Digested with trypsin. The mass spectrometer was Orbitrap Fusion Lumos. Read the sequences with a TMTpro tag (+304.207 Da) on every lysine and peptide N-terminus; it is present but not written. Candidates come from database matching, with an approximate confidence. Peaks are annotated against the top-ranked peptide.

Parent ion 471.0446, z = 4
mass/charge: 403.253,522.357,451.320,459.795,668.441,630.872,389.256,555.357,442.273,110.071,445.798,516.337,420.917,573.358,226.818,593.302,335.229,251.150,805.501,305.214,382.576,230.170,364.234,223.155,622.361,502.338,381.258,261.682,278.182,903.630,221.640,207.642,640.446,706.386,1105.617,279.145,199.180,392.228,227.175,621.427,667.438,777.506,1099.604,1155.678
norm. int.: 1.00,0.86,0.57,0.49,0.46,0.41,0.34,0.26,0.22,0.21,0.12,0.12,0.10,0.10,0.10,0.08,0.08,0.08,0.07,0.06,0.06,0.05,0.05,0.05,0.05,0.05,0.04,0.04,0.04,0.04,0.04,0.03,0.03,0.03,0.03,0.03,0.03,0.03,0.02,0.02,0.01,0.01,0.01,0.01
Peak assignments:
451.320  y1+
522.357  y2+
261.682  y2++
621.427  y3+
442.273  b1+
221.640  b1++
555.357  b2+
278.182  b2++
668.441  b3+
805.501  b4+
403.253  b4++
459.795  b5++
516.337  b6++
573.358  b7++
382.576  b7+++
630.872  b8++
420.917  b8+++
622.361  b8-NH3++
640.446  a3+
777.506  a4+
199.180  int. II-CO
223.155  int. IH-CO
227.175  int. II
251.150  int. IH
364.234  int. IIH
110.071  imm. H
305.214  intact tag
Ranking:
1) HIIHLINDVAK (confidence 99%)
Mods: only the fixed ones | Elemental formula: C74[13C]14H147N19[15N]4O21 | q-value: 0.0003 | Neutral mass: 1880.149 Da | Order not shown by the fragments: none